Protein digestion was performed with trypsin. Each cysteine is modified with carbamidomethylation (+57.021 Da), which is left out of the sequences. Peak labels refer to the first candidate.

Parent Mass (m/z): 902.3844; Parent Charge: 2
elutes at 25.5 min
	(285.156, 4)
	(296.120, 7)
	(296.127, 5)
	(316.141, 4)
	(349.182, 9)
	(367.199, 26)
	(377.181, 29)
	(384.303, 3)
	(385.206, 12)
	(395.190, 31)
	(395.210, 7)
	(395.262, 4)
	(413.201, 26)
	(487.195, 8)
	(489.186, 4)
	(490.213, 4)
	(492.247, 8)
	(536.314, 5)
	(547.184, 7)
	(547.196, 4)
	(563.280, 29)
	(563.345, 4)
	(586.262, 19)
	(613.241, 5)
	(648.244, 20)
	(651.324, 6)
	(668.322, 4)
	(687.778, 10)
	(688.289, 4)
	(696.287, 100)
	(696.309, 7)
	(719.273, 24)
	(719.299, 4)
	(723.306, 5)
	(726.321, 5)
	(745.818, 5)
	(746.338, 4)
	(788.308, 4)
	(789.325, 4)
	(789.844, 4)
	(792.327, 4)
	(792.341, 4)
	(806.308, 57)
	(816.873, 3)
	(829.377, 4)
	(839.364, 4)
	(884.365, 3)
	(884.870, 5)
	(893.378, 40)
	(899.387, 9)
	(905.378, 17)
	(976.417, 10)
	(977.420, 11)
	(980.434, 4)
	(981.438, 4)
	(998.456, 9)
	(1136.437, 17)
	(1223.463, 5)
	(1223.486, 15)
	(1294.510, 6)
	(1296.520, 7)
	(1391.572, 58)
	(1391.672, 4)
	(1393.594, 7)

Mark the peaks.
y(3) 547.196
y(4) 648.244
y(5) 719.273
y(6) 806.308
y(7) 905.378
y(8) 976.417
y(9) 1136.437
y(10) 1223.486
y(11) 1294.510
y(12) 1391.572
y(12)^2+ 696.287
y(13)^2+ 745.818
y(14)^2+ 789.325
b(4) 413.201
b(7) 668.322
b(9) 899.387
b(10) 998.456
y(6)-H2O 788.308
y(12)-NH3^2+ 687.778
b(3)-H2O 296.127
b(4)-H2O 395.190
b(5)-H2O 492.247
b(6)-H2O 563.280
b(10)-H2O 980.434
a(4) 385.206
parent-H2O^2+ 893.378
internal-PASCA 487.195
internal-PASCAV 586.262
y(8) iso1 977.420
b(10)-H2O iso1 981.438

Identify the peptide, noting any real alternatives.
EPSVPASCAVSATY(ph)ER (99%)

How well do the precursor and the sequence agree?
Calc. m/z 902.3846, error -0.2 ppm.

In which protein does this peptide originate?
La-related protein 4B (LARP4B, Q92615), residues 583 to 598.

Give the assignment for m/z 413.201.
The signal at m/z 413.201 corresponds to b(4), namely the first 4 residues (EPSV), charge 1+.

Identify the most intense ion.
The m/z 696.287 peak is y(12)^2+, meaning the last 12 residues (PASCAVSATYER), charge 2+.